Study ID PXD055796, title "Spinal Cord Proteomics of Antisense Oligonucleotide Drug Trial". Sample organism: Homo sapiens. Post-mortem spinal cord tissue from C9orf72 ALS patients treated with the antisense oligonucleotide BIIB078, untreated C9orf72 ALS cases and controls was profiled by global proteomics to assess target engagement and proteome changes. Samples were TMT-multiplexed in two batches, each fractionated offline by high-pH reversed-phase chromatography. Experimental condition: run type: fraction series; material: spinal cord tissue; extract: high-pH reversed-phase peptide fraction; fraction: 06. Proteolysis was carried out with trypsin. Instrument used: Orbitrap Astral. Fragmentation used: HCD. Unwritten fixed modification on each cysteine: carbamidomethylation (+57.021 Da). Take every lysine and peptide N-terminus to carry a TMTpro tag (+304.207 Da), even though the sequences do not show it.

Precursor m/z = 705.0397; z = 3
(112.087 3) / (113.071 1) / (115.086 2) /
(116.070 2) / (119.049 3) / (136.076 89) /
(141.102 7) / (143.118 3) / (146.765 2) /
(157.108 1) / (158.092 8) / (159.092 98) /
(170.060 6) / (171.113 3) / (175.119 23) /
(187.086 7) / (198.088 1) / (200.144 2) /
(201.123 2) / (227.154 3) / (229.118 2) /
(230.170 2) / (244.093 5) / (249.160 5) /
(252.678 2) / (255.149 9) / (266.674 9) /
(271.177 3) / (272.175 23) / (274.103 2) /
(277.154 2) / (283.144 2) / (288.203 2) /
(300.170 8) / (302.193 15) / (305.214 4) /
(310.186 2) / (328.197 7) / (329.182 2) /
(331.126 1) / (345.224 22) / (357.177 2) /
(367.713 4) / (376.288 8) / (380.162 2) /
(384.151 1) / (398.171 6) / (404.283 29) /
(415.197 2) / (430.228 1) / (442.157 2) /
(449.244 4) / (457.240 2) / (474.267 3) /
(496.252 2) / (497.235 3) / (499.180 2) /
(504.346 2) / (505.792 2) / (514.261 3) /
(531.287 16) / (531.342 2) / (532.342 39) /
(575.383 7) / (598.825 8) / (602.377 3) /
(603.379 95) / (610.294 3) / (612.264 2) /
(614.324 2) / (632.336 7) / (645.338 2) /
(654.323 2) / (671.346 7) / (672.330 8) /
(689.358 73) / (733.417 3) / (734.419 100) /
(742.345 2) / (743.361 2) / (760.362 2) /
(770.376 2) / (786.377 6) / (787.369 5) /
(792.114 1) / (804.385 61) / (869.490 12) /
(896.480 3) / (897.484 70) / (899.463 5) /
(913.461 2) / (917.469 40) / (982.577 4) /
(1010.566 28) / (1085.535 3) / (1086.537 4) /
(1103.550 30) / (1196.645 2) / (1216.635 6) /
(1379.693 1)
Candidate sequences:
1. VQAMYIWIDGTGEGLR (0.99)
Chemical formula: C89[13C]7H150N22[15N]2O27S
Error: -1.2 ppm
Explained intensity: 87%
Protein: Glutamine synthetase (GLUL, P15104)
Species: Homo sapiens
Neutral mass: 2112.097 Da
Order taken from the database: none
Peak assignments: R-17 immonium at 112.087; Y immonium at 136.076; internal GL-28 at 143.118; y1-18 at 157.108; y1-17 at 158.092; W immonium at 159.092; internal GL at 171.113; y1 at 175.119; internal ID-28 at 201.123; internal ID at 229.118; internal GEG at 244.093; internal YI-28 at 249.160; y2-17 at 271.177; internal IW-28 at 272.175; internal DGT at 274.103; internal YI at 277.154; y2 at 288.203; internal IW at 300.170; tag ion at 305.214; y3-17 at 328.197; internal DGTG at 331.126; y3 at 345.224; internal GEGL at 357.177; a1 at 376.288; b1 at 404.283; internal WID at 415.197; y4-17 at 457.240; y4 at 474.267; a2 at 504.346; y5-17 at 514.261; y5 at 531.287; b2 at 532.342; a3 at 575.383; b3 at 603.379; y6-18 at 614.324; y6 at 632.336; y7-18 at 671.346; y7-17 at 672.330; y7 at 689.358; b4 at 734.419; y8-18 at 786.377; y8 at 804.385; a5 at 869.490; b5 at 897.484; y9-18 at 899.463; y9 at 917.469; a6 at 982.577; b6 at 1010.566; y10-18 at 1085.535; y10-18 M+1 at 1086.537; y10 at 1103.550; b7 at 1196.645; y11 at 1216.635; y12 at 1379.693